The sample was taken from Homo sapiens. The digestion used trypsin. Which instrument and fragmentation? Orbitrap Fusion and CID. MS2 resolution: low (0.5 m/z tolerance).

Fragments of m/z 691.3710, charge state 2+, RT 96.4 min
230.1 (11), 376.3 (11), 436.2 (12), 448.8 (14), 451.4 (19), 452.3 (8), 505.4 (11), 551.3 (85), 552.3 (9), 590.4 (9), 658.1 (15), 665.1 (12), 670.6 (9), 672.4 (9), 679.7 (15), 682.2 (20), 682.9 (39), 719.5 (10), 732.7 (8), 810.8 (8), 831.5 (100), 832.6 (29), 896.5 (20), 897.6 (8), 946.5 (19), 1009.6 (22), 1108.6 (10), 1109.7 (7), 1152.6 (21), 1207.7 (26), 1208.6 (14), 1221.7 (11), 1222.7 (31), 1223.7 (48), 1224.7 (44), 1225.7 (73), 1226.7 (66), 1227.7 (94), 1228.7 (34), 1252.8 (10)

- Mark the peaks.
  y7 = 831.5 | b2 = 551.3 | y7 isotope = 832.6 | b8 = 1207.7 | b6 = 1009.6 | precursor-H2O 2+ = 682.2 | b5 = 896.5 | y8 = 946.5 | b8 isotope = 1208.6 | b1 = 436.2 | b7 = 1108.6 | b2 isotope = 552.3 | b5 isotope = 897.6 | b7 isotope = 1109.7

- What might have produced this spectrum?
  [+304.2071]-MDC[+57.0215]QGLVVR - 99%

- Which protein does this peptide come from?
  SH3 domain-binding protein 4 (SH3BP4, Q9P0V3), residues 831 to 839.

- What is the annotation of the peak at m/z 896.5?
  You are looking at b5 at m/z 896.5, which corresponds to the first 5 residues (MDCQG), charge 1+.